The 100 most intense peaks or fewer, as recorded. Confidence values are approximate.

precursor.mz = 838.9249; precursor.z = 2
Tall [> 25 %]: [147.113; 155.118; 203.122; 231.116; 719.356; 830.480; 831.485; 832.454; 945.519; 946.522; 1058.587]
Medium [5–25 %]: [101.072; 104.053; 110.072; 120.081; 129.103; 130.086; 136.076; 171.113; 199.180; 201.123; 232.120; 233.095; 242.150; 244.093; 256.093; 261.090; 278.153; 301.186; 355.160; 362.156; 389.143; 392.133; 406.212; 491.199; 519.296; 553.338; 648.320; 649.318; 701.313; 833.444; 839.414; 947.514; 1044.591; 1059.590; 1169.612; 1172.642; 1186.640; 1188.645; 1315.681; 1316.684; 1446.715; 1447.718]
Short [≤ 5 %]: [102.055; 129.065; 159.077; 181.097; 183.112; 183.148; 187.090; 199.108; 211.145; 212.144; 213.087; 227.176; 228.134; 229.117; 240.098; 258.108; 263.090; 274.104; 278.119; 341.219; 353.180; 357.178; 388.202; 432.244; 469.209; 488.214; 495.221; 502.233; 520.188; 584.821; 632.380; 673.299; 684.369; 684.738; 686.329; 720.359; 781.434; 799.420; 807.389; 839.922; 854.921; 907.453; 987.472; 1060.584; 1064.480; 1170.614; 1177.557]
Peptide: VMMEQLDPTLLQMK (almost certain, 99%)
Precursor mass error: +0.3 ppm; Bonds covered: 10 of 13; Taxon: Homo sapiens; Order not shown by the fragments: V1-M2, L6-D7, P8-T9
Peak annotations:
y1+: 147.113
y2+: 278.153
y3+: 406.212
y4+: 519.296
y5+: 632.380
y7+: 830.480
y9+: 1058.587
y10+: 1186.640
y11+: 1315.681
b2+: 231.116
b3+: 362.156
b4+: 491.199
y1-H2O+: 129.103
y1-NH3+: 130.086
y3-H2O+: 388.202
y10-NH3+: 1169.612
y10-H2O++: 584.821
a2+: 203.122
internal-PT-CO: 171.113
internal-PT-H2O: 181.097
internal-PT: 199.108
internal-LL-CO: 199.180
internal-LD-CO: 201.123
internal-DP: 213.087
internal-LL: 227.176
internal-LD: 229.117
internal-ME-CO: 233.095
internal-EQ-H2O: 240.098
internal-QL: 242.150
internal-EQ: 258.108
internal-ME: 261.090
internal-MM: 263.090
internal-QLD: 357.178
internal-MME: 392.133
internal-MEQL: 502.233
internal-MMEQ: 520.188
internal-PTLLQ: 553.338
imm. Q: 101.072
imm. E: 102.055
imm. M: 104.053
b2+ iso1: 232.120
y7+ iso1: 831.485
y9+ iso1: 1059.590
y9+ iso2: 1060.584
y10-NH3+ iso1: 1170.614
y11+ iso1: 1316.684

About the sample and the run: Sample origin: Homo sapiens. Sample details: method: Q Exactive, LC-MS/MS. Peptide fragmentation: HCD.